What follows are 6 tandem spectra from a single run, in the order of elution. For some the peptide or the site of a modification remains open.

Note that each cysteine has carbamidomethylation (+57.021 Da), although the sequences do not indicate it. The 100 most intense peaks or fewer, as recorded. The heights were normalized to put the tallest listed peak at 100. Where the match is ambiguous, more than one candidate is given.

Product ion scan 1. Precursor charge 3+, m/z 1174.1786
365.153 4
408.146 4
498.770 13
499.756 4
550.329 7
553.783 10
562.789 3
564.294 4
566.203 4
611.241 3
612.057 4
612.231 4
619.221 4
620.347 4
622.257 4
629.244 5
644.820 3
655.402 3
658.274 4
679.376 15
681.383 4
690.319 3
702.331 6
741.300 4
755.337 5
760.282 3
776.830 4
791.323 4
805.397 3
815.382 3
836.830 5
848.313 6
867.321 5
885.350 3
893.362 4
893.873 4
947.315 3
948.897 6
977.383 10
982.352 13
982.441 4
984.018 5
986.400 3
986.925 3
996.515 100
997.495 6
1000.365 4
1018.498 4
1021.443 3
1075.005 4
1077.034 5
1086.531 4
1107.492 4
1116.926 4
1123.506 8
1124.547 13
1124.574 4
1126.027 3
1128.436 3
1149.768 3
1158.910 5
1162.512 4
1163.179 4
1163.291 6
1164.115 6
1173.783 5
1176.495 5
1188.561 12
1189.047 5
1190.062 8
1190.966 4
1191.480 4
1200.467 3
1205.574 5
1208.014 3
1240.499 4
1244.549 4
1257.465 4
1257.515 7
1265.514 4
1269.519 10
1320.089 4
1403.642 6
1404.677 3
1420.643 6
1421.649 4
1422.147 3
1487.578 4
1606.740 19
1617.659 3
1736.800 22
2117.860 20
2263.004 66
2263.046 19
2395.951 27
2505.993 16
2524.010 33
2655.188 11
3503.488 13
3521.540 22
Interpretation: ESFSN(+0.98)DWDYIDNGQIEGFDYQPGYEYVLR
Probability correct: 80%
Measured neutral mass: 3519.514 Da
Matched peaks: {"996.515": "y(8)+", "1606.740": "y(13)+", "2263.046": "y(19)+", "679.376": "y(5)+", "982.352": "b(8)+", "498.770": "y(8)++", "1188.561": "y(20)++", "553.783": "y(9)-H2O++", "1123.506": "y(19)-NH3++", "550.329": "y(4)+", "1420.643": "y(23)++", "867.321": "b(7)+", "1124.574": "y(9)+", "1487.578": "b(12)+", "1240.499": "b(10)-H2O+", "566.203": "b(5)+", "562.789": "y(9)++"}

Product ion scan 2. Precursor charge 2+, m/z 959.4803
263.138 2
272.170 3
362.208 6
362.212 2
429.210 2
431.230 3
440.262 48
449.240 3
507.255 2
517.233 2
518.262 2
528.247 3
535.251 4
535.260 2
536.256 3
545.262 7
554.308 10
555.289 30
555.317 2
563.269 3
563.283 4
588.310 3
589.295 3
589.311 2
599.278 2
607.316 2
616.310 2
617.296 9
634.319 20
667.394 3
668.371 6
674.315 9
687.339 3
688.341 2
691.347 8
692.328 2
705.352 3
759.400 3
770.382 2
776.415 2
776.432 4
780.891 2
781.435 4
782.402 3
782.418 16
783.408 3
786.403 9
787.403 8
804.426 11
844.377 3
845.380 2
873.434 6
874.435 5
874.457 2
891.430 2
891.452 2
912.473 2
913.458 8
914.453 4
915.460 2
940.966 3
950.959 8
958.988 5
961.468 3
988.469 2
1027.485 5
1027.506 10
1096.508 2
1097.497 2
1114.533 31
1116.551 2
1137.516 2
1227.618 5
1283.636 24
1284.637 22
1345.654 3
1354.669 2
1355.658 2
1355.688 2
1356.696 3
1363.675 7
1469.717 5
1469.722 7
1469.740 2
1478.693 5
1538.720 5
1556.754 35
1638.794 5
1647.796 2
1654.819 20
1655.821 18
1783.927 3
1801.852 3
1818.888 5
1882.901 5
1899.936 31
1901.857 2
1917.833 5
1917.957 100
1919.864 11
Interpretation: VYVSNAGLSNMNIN(+0.98)PAPR
Probability correct: 99%
Theoretical neutral mass: 1916.9414 Da; Bonds covered: 15 of 17; Species: Chryseobacterium nematophagum; Measured neutral mass: 1916.946 Da
Matched peaks: {"1917.957": "precursor+", "440.262": "y(4)+", "1556.754": "y(15)+", "1114.533": "y(10)+", "555.289": "y(5)+", "634.319": "b(6)+", "782.418": "y(7)+", "804.426": "b(8)+", "1027.506": "y(9)+", "674.315": "b(7)-NH3+", "617.296": "b(6)-NH3+", "950.959": "precursor-NH3++", "691.347": "b(7)+", "913.458": "y(8)+", "1363.675": "b(13)+", "668.371": "y(6)+", "362.208": "b(3)+", "1227.618": "y(11)+", "1469.717": "y(14)+", "1478.693": "b(14)+", "1818.888": "y(17)+", "1638.794": "y(16)-NH3+", "563.283": "b(5)+", "776.432": "a(8)+", "272.170": "y(2)+", "1801.852": "y(17)-NH3+", "431.230": "b(4)-H2O+", "449.240": "b(4)+", "1345.654": "b(13)-H2O+", "616.310": "b(6)-H2O+", "1096.508": "y(10)-H2O+", "263.138": "b(2)+", "891.452": "b(9)+", "1097.497": "y(10)-NH3+", "988.469": "b(10)-NH3+"}

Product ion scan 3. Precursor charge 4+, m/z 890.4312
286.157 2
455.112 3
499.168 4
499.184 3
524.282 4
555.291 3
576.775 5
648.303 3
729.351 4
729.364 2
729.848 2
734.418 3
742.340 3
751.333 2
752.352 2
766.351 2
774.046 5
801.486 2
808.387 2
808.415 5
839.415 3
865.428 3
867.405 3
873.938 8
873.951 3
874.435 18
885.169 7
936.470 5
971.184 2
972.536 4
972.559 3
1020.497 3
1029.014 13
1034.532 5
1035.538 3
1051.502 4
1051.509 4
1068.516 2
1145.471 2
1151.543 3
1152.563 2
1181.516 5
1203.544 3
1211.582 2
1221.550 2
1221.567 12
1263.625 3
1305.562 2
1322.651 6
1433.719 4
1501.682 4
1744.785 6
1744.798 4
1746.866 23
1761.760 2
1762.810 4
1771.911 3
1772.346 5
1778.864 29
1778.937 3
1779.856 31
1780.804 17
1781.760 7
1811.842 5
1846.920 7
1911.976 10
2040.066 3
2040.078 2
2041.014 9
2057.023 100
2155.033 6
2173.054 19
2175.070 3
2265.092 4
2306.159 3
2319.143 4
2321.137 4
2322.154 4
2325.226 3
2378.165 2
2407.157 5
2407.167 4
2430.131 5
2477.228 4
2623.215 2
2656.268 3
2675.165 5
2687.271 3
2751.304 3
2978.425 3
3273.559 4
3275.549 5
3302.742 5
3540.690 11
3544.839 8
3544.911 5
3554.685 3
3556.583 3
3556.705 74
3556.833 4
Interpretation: VWASHNLGADTSFDPNVPVKEIHGNYYQWGR selected as M+1
Probability correct: 55%
Lower-ranked matches: VWASHNLGADTSFDPNVPVKEIHGNYYQWGR(+0.98), probability 15%; VWASHNLGADTSFDPNVPVKEIHGNYYQ(+0.98)WGR, probability 10%; VWASHNLGADTSFDPNVPVKEIHGN(+0.98)YYQWGR, probability 5%
Species: Chryseobacterium nematophagum; Measured neutral mass: 3557.696 Da (M+1 peak)
Matched peaks under the best match: {"2057.023": "y(17)+", "1746.866": "y(14)+", "874.435": "y(14)++ M+1", "1029.014": "y(17)++", "1221.567": "b(12)-H2O+", "873.938": "y(14)++", "2155.033": "y(18)-NH3+", "936.470": "b(9)+", "576.775": "b(11)++", "808.415": "b(7)+", "1811.842": "b(17)+", "1051.502": "b(10)+", "2265.092": "b(21)+", "2319.143": "y(19)+", "1501.682": "b(14)+", "1151.543": "y(19)-NH3++", "1020.497": "y(17)-NH3++", "742.340": "b(14)-H2O++", "865.428": "b(8)+", "751.333": "b(14)++", "1152.563": "b(11)+", "2378.165": "b(22)+", "1068.516": "b(20)++", "286.157": "b(2)+"}

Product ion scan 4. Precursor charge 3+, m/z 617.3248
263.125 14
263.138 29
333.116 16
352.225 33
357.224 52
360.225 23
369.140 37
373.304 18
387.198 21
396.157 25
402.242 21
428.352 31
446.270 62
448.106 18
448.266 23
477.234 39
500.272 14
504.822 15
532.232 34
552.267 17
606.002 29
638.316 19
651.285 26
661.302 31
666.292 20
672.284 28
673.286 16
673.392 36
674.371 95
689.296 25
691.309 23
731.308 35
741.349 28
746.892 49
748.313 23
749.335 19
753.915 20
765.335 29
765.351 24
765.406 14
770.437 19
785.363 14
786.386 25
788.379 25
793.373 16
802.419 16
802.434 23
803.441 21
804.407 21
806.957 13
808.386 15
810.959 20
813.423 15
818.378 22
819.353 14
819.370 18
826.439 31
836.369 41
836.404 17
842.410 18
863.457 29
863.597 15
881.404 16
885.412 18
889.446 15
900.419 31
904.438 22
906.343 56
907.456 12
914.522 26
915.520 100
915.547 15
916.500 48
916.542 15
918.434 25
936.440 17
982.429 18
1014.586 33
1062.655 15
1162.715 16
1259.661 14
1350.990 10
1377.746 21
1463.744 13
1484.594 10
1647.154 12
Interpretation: AVNTSTDFVIQLDN(+0.98)AIK
Probability correct: 65%
Lower-ranked matches: AVNTSTDFVIQ(+0.98)LDNAIK, probability 15%
Measured neutral mass: 1848.953 Da
Matched peaks under the best match: {"915.520": "y(8)+", "674.371": "y(6)+", "446.270": "y(4)+", "836.369": "b(8)+", "1014.586": "y(9)+", "672.284": "b(7)-NH3+", "918.434": "b(9)-NH3+", "802.434": "y(7)+", "818.378": "b(8)-H2O+", "803.441": "y(7)+ M+1", "1377.746": "y(12)+", "673.286": "b(7)-NH3+ M+1", "808.386": "a(8)+", "819.353": "b(8)-NH3+", "1259.661": "y(11)-NH3+"}

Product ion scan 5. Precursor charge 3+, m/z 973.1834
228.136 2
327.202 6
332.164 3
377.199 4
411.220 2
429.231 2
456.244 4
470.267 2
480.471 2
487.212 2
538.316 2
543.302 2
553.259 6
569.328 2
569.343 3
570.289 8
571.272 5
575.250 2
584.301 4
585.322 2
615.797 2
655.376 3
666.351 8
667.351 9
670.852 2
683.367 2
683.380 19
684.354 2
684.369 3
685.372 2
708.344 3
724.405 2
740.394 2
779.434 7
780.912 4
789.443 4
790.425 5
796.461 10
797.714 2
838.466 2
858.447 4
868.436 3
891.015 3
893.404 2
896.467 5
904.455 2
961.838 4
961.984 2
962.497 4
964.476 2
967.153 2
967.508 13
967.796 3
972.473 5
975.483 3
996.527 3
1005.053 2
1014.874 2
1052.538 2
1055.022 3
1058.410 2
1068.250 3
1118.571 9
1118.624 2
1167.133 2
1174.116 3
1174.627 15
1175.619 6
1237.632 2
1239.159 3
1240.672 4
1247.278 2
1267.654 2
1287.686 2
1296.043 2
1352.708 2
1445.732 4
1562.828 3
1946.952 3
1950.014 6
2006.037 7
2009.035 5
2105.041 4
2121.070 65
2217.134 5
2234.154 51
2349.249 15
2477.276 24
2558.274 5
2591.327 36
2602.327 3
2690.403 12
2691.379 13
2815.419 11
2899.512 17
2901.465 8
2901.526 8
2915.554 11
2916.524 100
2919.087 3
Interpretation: LNVNELINGNYLISLDLDN(+0.98)GQKVTEK
Probability correct: 70%
Lower-ranked matches: LNVNELINGNYLISLDLDNGQ(+0.98)KVTEK, probability 10%
Measured neutral mass: 2916.528 Da
Matched peaks under the best match: {"2591.327": "y(23)+", "2477.276": "y(22)+", "1174.627": "y(21)++", "967.508": "b(9)+", "2690.403": "y(24)+", "796.461": "b(7)+", "570.289": "b(5)+", "666.351": "b(6)-NH3+", "779.434": "b(7)-NH3+", "553.259": "b(5)-NH3+", "327.202": "b(3)+", "2217.134": "y(20)-H2O+", "789.443": "y(7)+", "377.199": "y(3)+", "2105.041": "y(19)-NH3+", "780.912": "y(14)++", "456.244": "internal-VNEL", "1239.159": "y(22)++", "655.376": "a(6)+", "1052.538": "y(19)-H2O++", "228.136": "b(2)+", "615.797": "y(11)-NH3++", "683.367": "b(6)+"}

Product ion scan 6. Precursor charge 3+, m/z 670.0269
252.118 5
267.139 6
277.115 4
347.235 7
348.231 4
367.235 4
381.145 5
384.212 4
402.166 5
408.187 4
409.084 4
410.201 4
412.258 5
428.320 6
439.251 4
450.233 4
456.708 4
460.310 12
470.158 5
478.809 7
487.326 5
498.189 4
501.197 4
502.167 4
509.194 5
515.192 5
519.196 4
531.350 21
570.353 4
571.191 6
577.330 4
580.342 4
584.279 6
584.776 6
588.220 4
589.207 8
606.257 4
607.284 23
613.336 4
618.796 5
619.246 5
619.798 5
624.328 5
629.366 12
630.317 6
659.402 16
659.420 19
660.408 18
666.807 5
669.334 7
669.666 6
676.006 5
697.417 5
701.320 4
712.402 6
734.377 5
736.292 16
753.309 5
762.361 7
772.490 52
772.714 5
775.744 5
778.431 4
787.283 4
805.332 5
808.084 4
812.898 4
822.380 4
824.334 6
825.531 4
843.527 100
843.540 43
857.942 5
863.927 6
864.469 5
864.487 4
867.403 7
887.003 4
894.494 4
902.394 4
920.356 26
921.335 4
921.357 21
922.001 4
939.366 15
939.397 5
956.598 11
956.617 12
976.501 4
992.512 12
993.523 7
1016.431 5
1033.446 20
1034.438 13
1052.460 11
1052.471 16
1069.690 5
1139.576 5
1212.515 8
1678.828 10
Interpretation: SDSNTTFAN(+0.98)LIALQALTVK
Probability correct: 95%
Theoretical neutral mass: 2007.0524 Da; Bonds covered: 10 of 18; Measured neutral mass: 2007.059 Da
Matched peaks: {"843.527": "y(8)+", "772.490": "y(7)+", "531.350": "y(5)+", "659.402": "y(6)+", "736.292": "b(7)-NH3+", "939.366": "b(9)+", "460.310": "y(4)+", "956.617": "y(9)+", "1052.460": "b(10)+", "589.207": "b(6)-NH3+", "478.809": "y(9)++", "347.235": "y(3)+", "824.334": "b(8)+", "753.309": "b(7)+", "1069.690": "y(10)+", "588.220": "b(6)-H2O+", "894.494": "y(17)-H2O++", "825.531": "y(8)-H2O+"}

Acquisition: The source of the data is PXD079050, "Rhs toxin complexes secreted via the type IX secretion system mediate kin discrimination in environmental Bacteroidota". In terms of species, the sample is from Chryseobacterium nematophagum. Experimental condition: material: culture supernatant (secreted proteins); genotype: wild type; time: overnight culture; extract: TCA precipitation. Peptides were generated by digestion with trypsin. Spectrometer: timsTOF HT.